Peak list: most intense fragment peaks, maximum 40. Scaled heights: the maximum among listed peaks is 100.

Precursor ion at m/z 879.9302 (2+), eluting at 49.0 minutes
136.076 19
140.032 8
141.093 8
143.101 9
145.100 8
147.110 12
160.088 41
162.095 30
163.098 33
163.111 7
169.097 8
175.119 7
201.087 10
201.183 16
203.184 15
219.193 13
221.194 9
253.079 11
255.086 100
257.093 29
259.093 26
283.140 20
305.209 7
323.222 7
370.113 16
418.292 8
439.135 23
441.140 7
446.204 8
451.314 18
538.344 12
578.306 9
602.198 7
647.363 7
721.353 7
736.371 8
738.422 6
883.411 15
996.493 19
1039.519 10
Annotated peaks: 578.306 = b3, 736.371 = b5, 883.411 = b6, 996.493 = b7, 201.087 = y2-H2O, 136.076 = immonium Y
Suggested sequence: [+304.2054]-TGDTGM[+15.9949]LPANYVEA
Match probability: 70%

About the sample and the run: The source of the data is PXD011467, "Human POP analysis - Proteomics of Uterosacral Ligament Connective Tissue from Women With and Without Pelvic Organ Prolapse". Biological source: Homo sapiens. Experimental condition: material: uterosacral ligament connective tissue. Enzyme: trypsin. MS instrument: Q Exactive.